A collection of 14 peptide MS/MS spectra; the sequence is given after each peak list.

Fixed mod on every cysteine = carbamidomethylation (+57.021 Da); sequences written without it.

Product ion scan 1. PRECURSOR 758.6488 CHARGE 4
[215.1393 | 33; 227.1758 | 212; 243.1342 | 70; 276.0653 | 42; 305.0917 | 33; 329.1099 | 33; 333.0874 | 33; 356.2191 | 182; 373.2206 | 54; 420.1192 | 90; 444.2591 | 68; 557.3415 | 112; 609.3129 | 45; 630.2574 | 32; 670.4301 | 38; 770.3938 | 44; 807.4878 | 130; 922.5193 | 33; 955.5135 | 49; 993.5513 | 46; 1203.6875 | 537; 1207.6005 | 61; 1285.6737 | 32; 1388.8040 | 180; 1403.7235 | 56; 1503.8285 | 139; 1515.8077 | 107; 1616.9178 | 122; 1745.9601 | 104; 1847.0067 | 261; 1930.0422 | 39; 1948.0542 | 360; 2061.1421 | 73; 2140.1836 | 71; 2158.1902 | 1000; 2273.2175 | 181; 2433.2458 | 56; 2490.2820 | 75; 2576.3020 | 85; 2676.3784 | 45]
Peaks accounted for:
215.1393: LT internal
227.1758: b2
243.1342: LE internal
276.0653: CD internal
305.0917: SGC internal
333.0874: GCD internal
356.2191: b3
373.2206: y3
420.1192: SGCD internal
444.2591: y4
557.3415: y5
670.4301: y6
807.4878: y7
922.5193: y8
993.5513: y9
1203.6875: y11
1285.6737: b24-H2O²⁺
1388.8040: y13
1503.8285: y14
1616.9178: y15
1745.9601: y16
1847.0067: y17
1930.0422: y18-H2O
1948.0542: y18
2061.1421: y19
2140.1836: y20-H2O
2158.1902: y20
2273.2175: y21
2433.2458: y22
2490.2820: y23
2676.3784: y25
Top hit: ILEVSGCDPLTTELDGKPLADHLLAPTR (prob. 99%)

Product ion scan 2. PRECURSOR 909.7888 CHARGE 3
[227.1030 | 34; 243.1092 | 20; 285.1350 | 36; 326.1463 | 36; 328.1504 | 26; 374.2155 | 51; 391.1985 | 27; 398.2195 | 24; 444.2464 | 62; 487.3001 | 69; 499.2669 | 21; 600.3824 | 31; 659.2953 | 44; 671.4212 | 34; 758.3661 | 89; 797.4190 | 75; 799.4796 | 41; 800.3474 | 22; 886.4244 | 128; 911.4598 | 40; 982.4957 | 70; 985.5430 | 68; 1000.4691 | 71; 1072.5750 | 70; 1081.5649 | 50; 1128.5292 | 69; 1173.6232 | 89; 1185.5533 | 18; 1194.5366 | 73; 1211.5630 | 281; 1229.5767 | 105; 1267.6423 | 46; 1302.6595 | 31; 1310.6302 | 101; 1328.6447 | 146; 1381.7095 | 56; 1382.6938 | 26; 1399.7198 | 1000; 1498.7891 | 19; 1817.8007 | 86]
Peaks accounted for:
227.1030: PE internal
243.1092: QN internal
285.1350: b2
328.1504: PET internal
374.2155: y3
398.2195: b3
487.3001: y4
499.2669: b4
600.3824: y5
659.2953: b5
671.4212: y6
758.3661: b6
799.4796: y7
886.4244: b7
985.5430: y9
1000.4691: b8
1072.5750: y10
1128.5292: b9
1173.6232: y11
1211.5630: b10-H2O
1229.5767: b10
1302.6595: y12
1310.6302: b11-H2O
1328.6447: b11
1381.7095: y13-H2O
1382.6938: y13-NH3
1399.7198: y13
1498.7891: y14
Top hit: HFITCVQNQTVPETSGEQAILAQR (prob. 99%)

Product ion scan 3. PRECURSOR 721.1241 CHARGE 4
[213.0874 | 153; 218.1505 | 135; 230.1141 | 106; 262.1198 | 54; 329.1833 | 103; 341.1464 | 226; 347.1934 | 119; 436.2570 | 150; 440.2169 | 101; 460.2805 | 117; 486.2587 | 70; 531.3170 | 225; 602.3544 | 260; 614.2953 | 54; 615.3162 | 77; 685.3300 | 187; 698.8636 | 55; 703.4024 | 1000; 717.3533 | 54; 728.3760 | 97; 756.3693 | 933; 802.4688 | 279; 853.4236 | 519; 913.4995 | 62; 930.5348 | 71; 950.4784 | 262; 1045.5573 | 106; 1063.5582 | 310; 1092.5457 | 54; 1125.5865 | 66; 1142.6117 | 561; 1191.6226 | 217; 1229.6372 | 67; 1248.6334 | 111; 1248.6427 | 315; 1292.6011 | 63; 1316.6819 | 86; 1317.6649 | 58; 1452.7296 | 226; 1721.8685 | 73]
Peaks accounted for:
213.0874: PD internal
218.1505: y2
262.1198: GFG internal
329.1833: y3-H2O
341.1464: PDQ internal
347.1934: y3
436.2570: PPLQ internal
440.2169: PDQV internal
460.2805: y4
531.3170: y5
602.3544: y6
614.2953: b5
615.3162: y12²⁺
685.3300: b6
703.4024: y7
728.3760: a7
756.3693: b7
802.4688: y8
853.4236: b8
913.4995: y9-NH3
930.5348: y9
950.4784: b9
1045.5573: y10
1063.5582: b10
1125.5865: y11-NH3
1142.6117: y11
1191.6226: b11
1229.6372: y12
1248.6334: b12
1316.6819: y13
1452.7296: b14
1721.8685: b17-H2O
Top hit: LAEYHAAPPLQGFGISSPDQVTAAIEAK (prob. 99%)

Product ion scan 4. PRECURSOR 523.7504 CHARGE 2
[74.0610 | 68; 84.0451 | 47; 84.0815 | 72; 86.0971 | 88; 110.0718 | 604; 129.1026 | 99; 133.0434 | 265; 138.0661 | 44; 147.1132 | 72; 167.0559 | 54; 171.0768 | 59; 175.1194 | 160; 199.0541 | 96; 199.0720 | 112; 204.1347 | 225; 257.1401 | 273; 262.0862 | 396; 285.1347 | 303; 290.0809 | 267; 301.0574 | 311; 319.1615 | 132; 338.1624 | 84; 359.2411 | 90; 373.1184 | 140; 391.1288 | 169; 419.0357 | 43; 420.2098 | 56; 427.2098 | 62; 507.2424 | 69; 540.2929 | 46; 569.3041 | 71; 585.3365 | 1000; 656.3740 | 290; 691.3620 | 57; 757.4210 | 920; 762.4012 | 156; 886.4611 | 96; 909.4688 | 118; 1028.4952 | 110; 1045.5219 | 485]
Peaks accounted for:
74.0610: immonium T
84.0451: immonium E-H2O
86.0971: immonium L/I
133.0434: a1
175.1194: y1
262.0862: a2
290.0809: b2
359.2411: y3
373.1184: b3-H2O
391.1288: b3
585.3365: y5
656.3740: y6
757.4210: y7
886.4611: y8
Top hit: CETAPEAIR (prob. 99%)

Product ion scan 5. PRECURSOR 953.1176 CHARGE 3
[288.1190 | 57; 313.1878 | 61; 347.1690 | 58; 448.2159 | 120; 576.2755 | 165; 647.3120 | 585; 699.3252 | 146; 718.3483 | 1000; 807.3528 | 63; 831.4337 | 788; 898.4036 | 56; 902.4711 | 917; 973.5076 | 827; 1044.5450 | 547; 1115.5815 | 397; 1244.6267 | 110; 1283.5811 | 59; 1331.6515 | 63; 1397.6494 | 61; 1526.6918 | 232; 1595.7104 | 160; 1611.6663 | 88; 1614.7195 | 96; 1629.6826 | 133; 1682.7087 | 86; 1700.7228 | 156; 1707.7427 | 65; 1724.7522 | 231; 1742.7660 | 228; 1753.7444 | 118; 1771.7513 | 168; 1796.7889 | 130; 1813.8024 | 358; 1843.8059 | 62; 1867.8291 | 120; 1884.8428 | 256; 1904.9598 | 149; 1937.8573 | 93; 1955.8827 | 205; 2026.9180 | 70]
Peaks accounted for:
288.1190: SEA internal
313.1878: b3
347.1690: y3
448.2159: y4
576.2755: y5
647.3120: y6
699.3252: b12²⁺
718.3483: y7
831.4337: y8
898.4036: b16-H2O²⁺
902.4711: y9
973.5076: y10
1044.5450: y11
1115.5815: y12
1244.6267: y13
1331.6515: y14
1397.6494: b12
1526.6918: b13
1595.7104: b14-H2O
1724.7522: b15-H2O
1742.7660: b15
1796.7889: b16-NH3
1813.8024: b16
1867.8291: b17-NH3
1884.8428: b17
1937.8573: b18-H2O
1955.8827: b18
2026.9180: b19
Top hit: LAQM[Oxidation]QQLSHQTDESEAAAAIAAQTGDR (prob. 99%)

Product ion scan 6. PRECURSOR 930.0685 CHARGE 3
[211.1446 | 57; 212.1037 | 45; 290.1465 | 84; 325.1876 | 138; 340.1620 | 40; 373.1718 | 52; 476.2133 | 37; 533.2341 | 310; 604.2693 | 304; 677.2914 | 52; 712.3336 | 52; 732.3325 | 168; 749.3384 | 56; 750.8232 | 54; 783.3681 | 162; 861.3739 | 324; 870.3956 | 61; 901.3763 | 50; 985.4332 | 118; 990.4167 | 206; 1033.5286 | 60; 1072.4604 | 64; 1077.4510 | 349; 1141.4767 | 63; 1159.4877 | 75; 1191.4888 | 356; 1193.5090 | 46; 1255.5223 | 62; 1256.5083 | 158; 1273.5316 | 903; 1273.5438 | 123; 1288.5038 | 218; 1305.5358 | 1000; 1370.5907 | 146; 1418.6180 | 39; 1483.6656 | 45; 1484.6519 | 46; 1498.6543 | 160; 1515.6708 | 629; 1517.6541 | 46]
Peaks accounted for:
211.1446: PI internal
212.1037: PN internal
290.1465: y2
325.1876: NPI internal
340.1620: PNQ internal
373.1718: b3
476.2133: y4
533.2341: y5
604.2693: y6
677.2914: b13-NH3²⁺
712.3336: b6
732.3325: y7
749.3384: y14-H2O²⁺
783.3681: b7
861.3739: y8
870.3956: b8
985.4332: b9
990.4167: y9
1072.4604: b10
1077.4510: y10
1141.4767: b11-H2O
1159.4877: b11
1191.4888: y11
1255.5223: b12-H2O
1256.5083: b12-NH3
1273.5316: b12
1288.5038: y12-NH3
1305.5358: y12
1370.5907: b13
1418.6180: y13
1483.6656: b14
1498.6543: y14-NH3
1515.6708: y14
Top hit: KDEPNQASDSSNPINNSEEQAGGEDR (prob. 99%)

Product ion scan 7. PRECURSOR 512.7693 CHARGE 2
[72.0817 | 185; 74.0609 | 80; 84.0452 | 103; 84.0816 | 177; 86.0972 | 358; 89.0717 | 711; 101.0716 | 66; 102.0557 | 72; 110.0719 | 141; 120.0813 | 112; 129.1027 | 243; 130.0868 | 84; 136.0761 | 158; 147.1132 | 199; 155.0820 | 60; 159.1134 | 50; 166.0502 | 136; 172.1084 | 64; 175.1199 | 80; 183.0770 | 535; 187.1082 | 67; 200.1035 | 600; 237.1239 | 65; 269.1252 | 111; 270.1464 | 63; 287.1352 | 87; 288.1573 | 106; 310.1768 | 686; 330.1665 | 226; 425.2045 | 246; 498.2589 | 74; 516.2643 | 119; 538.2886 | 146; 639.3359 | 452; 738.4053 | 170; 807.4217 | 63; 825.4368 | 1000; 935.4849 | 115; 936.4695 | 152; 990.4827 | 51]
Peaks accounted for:
72.0817: immonium V
74.0609: immonium T
84.0452: immonium Q-NH3
84.0816: immonium K-NH3
86.0972: immonium L/I
101.0716: immonium Q
129.1027: y1-H2O
130.0868: y1-NH3
136.0761: immonium Y
147.1132: y1
159.1134: SV-CO internal
172.1084: a2
183.0770: b2-NH3
187.1082: SV internal
200.1035: b2
269.1252: b3-H2O
270.1464: SVT-H2O internal
287.1352: b3
288.1573: SVT internal
310.1768: y2
330.1665: TLD internal
425.2045: y3
538.2886: y4
639.3359: y5
738.4053: y6
807.4217: y7-H2O
825.4368: y7
935.4849: y8-H2O
936.4695: y8-NH3
Top hit: AQSVTLDYK (prob. 99%)

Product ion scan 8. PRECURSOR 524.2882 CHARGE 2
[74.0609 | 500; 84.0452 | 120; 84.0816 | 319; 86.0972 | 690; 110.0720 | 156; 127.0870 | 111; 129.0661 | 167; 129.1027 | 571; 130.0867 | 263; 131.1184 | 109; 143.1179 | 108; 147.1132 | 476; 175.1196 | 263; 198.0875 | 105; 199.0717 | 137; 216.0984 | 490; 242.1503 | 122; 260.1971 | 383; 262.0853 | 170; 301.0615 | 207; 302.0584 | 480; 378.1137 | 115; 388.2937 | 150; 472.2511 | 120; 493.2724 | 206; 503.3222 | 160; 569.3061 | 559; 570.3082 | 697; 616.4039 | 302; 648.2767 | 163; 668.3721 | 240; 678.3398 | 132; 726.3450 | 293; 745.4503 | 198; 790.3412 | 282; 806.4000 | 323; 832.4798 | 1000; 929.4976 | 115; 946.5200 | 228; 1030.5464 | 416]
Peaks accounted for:
74.0609: a1
84.0452: immonium E-H2O
84.0816: immonium K-NH3
86.0972: immonium L/I
129.1027: y1-H2O
130.0867: y1-NH3
147.1132: y1
198.0875: b2-H2O
199.0717: b2-NH3
216.0984: b2
260.1971: y2
388.2937: y3
503.3222: y4
616.4039: y5
745.4503: y6
832.4798: y7
929.4976: y8-NH3
946.5200: y8
Top hit: TNSEIDKLK (prob. 99%)

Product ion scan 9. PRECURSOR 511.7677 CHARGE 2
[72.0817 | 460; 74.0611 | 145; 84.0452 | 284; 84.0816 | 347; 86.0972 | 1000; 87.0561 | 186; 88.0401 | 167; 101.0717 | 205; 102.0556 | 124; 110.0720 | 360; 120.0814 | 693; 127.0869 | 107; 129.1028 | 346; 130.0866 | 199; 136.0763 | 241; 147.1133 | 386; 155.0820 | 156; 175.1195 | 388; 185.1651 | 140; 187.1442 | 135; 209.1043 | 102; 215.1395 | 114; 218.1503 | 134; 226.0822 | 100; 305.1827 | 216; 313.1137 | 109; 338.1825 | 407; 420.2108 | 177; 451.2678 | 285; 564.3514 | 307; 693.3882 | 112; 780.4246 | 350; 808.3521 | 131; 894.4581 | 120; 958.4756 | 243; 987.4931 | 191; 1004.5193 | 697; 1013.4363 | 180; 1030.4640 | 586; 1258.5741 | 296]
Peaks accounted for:
84.0452: immonium E-H2O
86.0972: immonium L/I
87.0561: immonium N
101.0717: a1
102.0556: immonium E
136.0763: immonium Y
175.1195: y1
226.0822: b2-NH3
313.1137: b3-NH3
338.1825: y2
451.2678: y3
564.3514: y4
693.3882: y5
780.4246: y6
894.4581: y7
Top hit: QNSELIYR (prob. 99%)

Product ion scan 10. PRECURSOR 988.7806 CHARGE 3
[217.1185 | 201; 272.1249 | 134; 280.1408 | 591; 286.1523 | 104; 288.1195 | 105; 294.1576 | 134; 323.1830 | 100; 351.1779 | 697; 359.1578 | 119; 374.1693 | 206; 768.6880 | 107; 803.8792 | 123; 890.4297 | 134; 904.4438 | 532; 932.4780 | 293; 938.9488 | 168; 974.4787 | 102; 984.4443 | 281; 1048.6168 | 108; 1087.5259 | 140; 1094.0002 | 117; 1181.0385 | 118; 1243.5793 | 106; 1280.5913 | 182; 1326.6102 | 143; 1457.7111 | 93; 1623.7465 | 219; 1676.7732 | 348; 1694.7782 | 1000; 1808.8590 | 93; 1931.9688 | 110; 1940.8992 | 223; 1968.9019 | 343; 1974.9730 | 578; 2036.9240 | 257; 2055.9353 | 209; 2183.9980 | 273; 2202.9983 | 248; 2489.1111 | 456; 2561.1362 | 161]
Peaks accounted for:
217.1185: y2
280.1408: b3
288.1195: TGE internal
323.1830: a4
351.1779: b4
359.1578: TGEA internal
904.4438: b17²⁺
932.4780: b9
984.4443: b18²⁺
1280.5913: b24²⁺
1623.7465: b15
1676.7732: b16-H2O
1694.7782: b16
2036.9240: b19-H2O
2183.9980: b20-H2O
2489.1111: b23
Top hit: AAHAPFISHPAEFCSALCSFTGEASTTP (prob. 90%)

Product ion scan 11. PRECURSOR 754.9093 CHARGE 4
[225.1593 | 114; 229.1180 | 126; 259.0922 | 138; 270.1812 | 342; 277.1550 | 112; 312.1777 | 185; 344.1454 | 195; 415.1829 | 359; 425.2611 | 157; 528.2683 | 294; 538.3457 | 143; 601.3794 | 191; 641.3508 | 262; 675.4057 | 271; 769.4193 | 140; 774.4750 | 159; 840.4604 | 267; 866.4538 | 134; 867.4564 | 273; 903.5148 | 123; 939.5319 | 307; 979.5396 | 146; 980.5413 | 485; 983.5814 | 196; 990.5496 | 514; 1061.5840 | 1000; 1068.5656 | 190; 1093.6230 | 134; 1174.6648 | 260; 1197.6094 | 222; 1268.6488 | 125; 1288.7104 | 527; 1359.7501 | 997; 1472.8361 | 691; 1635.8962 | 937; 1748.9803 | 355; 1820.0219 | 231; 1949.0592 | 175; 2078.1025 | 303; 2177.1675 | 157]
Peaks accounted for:
229.1180: VE internal
259.0922: EE internal
270.1812: b3
277.1550: LY internal
312.1777: y2
425.2611: y3
538.3457: y4
675.4057: y5
769.4193: b9
774.4750: y6
840.4604: b10
903.5148: y7
939.5319: b11
990.5496: y8
1061.5840: y9
1068.5656: b12
1174.6648: y10
1197.6094: b13
1268.6488: b14
1288.7104: y11
1359.7501: y12
1472.8361: y13
1635.8962: y14
1748.9803: y15
1820.0219: y16
1949.0592: y17
2078.1025: y18
2177.1675: y19
Top hit: VAVIGGGNTAVEEALYLANIASEVHLIHR (prob. 99%)

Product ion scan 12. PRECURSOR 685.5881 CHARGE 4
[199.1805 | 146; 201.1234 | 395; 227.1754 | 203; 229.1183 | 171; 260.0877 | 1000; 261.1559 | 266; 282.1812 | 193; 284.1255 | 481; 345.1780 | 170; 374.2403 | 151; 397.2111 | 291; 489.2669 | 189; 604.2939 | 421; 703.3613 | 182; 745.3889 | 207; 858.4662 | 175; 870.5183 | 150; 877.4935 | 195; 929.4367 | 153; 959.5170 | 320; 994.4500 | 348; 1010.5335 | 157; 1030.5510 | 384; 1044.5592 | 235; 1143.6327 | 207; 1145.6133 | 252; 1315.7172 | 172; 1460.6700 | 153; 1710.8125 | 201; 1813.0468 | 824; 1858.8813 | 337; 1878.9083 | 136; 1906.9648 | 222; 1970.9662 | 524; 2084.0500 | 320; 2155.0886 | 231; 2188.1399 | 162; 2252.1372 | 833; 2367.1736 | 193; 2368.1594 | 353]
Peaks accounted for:
199.1805: II-CO internal
201.1234: DI-CO internal
227.1754: II internal
229.1183: DI internal
260.0877: b3
261.1559: y2
282.1812: PAI internal
284.1255: DPA internal
374.2403: y3
397.2111: IDPA internal
489.2669: y4
604.2939: y5
703.3613: y6
929.4367: y16²⁺
994.4500: y9
1460.6700: y13
1710.8125: y15
1906.9648: y17-CH4SO
1970.9662: y17
2084.0500: y18
2155.0886: y19
2188.1399: y20-CH4SO
2252.1372: y20
2367.1736: y21
2368.1594: y21 iso1
Top hit: SGDIDPAIIFHLHDTLGM[Oxidation]SVDDINK (prob. 99%)

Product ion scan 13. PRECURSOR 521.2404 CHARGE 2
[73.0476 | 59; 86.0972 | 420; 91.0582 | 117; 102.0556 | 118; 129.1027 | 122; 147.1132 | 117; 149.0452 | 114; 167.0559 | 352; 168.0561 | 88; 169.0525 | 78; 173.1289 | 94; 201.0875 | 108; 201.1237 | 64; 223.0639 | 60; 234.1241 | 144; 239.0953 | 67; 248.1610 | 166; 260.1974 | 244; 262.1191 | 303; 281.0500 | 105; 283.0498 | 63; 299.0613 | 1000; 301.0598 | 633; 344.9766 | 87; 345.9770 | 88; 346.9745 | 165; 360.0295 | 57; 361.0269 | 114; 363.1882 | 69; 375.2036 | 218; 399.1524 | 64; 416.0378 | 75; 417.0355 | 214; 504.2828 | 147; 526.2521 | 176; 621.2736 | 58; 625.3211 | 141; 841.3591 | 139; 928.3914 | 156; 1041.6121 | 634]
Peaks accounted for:
102.0556: a1
129.1027: y1-H2O
147.1132: y1
248.1610: y2
363.1882: y3
399.1524: b4-H2O
526.2521: y4
625.3211: y5
Top hit: ESAEVYDTK (prob. 90%)

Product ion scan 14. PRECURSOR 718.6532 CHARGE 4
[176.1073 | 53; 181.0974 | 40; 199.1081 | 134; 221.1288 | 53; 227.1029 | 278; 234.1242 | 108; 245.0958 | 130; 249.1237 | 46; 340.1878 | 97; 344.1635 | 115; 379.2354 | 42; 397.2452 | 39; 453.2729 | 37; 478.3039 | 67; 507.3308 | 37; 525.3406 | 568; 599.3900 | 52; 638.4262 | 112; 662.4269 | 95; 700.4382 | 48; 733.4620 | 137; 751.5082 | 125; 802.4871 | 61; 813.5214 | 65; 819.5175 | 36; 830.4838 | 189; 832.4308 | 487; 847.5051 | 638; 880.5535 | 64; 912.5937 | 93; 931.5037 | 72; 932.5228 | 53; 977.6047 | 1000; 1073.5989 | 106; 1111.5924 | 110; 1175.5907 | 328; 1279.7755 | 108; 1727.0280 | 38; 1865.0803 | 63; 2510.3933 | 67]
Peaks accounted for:
221.1288: a2
249.1237: b2
599.3900: y5
700.4382: y6
813.5214: y7
912.5937: y8
1279.7755: y12
1727.0280: y16
2510.3933: y24
Top hit: FTIAASFGNVHGVYKPGNVVLTPTILR (prob. 90%)

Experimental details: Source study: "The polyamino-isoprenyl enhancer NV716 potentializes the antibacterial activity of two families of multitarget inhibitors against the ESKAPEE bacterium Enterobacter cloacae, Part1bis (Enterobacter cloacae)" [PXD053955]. Sample from Enterobacter cloacae. Protein digestion was performed with trypsin. Instrument: Q Exactive Plus. Fragment m/z values are singly charged equivalents where a charge could be assigned, and as recorded otherwise.